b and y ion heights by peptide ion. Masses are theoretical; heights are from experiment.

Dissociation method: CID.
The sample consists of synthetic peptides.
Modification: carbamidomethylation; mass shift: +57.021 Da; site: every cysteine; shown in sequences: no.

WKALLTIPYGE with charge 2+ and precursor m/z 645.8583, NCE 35
205.082|0.010 "y2"
315.182|0.020 "b2"
368.145|0.030 "y3"
465.198|1.000 "y4"
499.303|0.110 "b4"
543.821|0.020 "b9^2"
572.332|0.120 "b10^2"
578.282|0.290 "y5"
612.387|0.210 "b5"
679.330|0.090 "y6"
713.434|0.230 "b6"
792.414|0.140 "y7"
826.519|0.760 "b7"
905.498|0.020 "y8"
923.571|0.020 "b8"
976.535|0.040 "y9"
1086.635|0.060 "b9"
1143.656|0.020 "b10"

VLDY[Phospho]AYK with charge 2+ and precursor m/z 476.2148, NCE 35
213.160|0.160 "b2"
310.176|0.020 "y2"
328.187|0.030 "b3"
381.213|0.010 "y3"
426.681|0.050 "y6^2"
571.216|0.010 "b4"
624.243|0.060 "y4"
642.253|0.020 "b5"
739.270|1.000 "y5"
805.317|0.030 "b6"
852.354|0.110 "y6"

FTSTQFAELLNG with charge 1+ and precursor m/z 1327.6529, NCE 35
565.262|0.020 "b5"
616.330|0.010 "y6"
712.330|0.060 "b6"
763.398|0.020 "y7"
783.367|0.040 "b7"
891.457|0.040 "y8"
912.410|0.150 "b8"
992.505|0.100 "y9"
1025.494|0.560 "b9"
1138.578|1.000 "b10"
1252.621|0.710 "b11"

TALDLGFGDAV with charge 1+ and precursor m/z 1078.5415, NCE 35
361.172|0.010 "y4"
401.203|0.020 "b4"
508.240|0.130 "y5"
514.287|0.050 "b5"
565.262|0.180 "y6"
571.309|0.050 "b6"
678.346|0.190 "y7"
718.377|0.460 "b7"
775.398|0.080 "b8"
793.373|0.170 "y8"
890.425|0.460 "b9"
906.457|0.150 "y9"
961.463|1.000 "b10"

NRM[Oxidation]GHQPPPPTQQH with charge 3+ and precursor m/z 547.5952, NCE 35
156.077|0.010 "y1"
284.135|0.010 "y2"
306.637|0.040 "b5^2"
354.177|0.120 "y6^2"
370.666|0.620 "b6^2"
402.704|0.150 "y7^2"
419.193|0.100 "b7^2"
451.230|1.000 "y8^2"
467.719|0.050 "b8^2"
475.208|0.020 "b4"
515.259|0.030 "y9^2"
516.246|0.030 "b9^2"
610.294|0.030 "y5"
612.267|0.140 "b5"
615.296|0.010 "b11^2"
679.325|0.020 "b12^2"
707.347|0.120 "y6"
740.326|0.580 "b6"
743.354|0.100 "b13^2"
804.400|0.120 "y7"
901.453|0.260 "y8"

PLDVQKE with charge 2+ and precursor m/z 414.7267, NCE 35
148.060|0.100 "y1"
211.144|0.260 "b2"
276.155|0.140 "y2"
309.658|0.040 "y5^2"
326.171|0.260 "b3"
341.200|0.190 "b6^2"
366.200|0.080 "y6^2"
404.214|0.120 "y3"
425.239|0.090 "b4"
503.282|0.200 "y4"
553.298|0.230 "b5"
618.309|1.000 "y5"
681.393|0.210 "b6"
731.393|0.190 "y6"

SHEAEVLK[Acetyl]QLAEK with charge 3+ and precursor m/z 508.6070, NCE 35
147.113|0.050 "y1"
213.093|0.020 "b4^2"
225.098|0.020 "b2"
276.155|0.320 "y2"
294.671|0.040 "y5^2"
327.148|0.090 "b6^2"
347.193|0.400 "y3"
354.141|0.020 "b3"
379.724|0.200 "y6^2"
383.690|0.250 "b7^2"
425.178|0.030 "b4"
436.266|0.370 "y7^2"
460.277|0.260 "y4"
468.743|1.000 "b8^2"
485.800|0.110 "y8^2"
532.772|0.280 "b9^2"
554.221|0.120 "b5"
585.840|0.020 "y10^2"
588.335|0.620 "y5"
589.314|0.860 "b10^2"
624.833|0.560 "b11^2"
650.361|0.030 "y11^2"
653.289|0.530 "b6"
689.354|0.630 "b12^2"
718.891|0.020 "y12^2"
758.441|0.400 "y6"
766.373|0.150 "b7"
871.525|0.090 "y7"
936.479|0.050 "b8"
1064.537|0.020 "b9"

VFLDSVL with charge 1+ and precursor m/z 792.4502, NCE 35
433.229|0.030 "y4"
475.255|0.080 "b4"
546.313|0.080 "y5"
562.287|0.110 "b5"
661.356|1.000 "b6"